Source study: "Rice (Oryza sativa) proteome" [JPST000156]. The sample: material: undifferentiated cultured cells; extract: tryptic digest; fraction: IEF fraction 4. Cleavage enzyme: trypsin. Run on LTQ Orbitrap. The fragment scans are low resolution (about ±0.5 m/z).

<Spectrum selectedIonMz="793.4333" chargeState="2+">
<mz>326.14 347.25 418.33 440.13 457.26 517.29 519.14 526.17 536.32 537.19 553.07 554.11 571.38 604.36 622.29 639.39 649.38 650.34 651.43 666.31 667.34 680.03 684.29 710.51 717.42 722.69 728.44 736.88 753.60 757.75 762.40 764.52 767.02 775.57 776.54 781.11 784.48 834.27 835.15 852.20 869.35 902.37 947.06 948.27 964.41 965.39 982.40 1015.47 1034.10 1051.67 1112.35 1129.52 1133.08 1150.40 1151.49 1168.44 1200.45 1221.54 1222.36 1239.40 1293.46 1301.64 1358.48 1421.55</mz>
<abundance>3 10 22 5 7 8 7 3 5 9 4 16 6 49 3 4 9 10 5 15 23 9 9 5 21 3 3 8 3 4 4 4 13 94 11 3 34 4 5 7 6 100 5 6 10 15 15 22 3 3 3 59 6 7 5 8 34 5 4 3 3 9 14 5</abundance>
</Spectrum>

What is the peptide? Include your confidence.
INGTANINAISVAAEK (0.99)

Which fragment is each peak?
ion	m/z
y3+	347.25
y4+	418.33
b5-NH3+	440.13
b5+	457.26
y5+	517.29
b6-H2O+	553.07
b6-NH3+	554.11
b6+	571.38
y6+	604.36
b7-H2O+	666.31
b7-NH3+	667.34
y14++	680.03
b7+	684.29
y7+	717.42
y15++	736.88
p-H2O++	784.48
b9-NH3+	852.20
b9+	869.35
y9+	902.37
b10-H2O+	964.41
b10-NH3+	965.39
b10+	982.40
y10+	1015.47
b11-H2O+	1051.67
y11+	1129.52
b12-H2O+	1150.40
b12+	1168.44
y12+	1200.45
b13-H2O+	1221.54
b13-H2O+ iso1	1222.36
b13+	1239.40
b14-NH3+	1293.46
y13+	1301.64
y14+	1358.48
b15-H2O+	1421.55

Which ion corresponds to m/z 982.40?
Assignment for m/z 982.40: b10+, i.e. the first 10 residues (INGTANINAI), charge 1+.

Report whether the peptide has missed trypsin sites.
Count: 0.

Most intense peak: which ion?
Ion: y9+. m/z: 902.37. Corresponds to the last 9 residues (NAISVAAEK), charge 1+.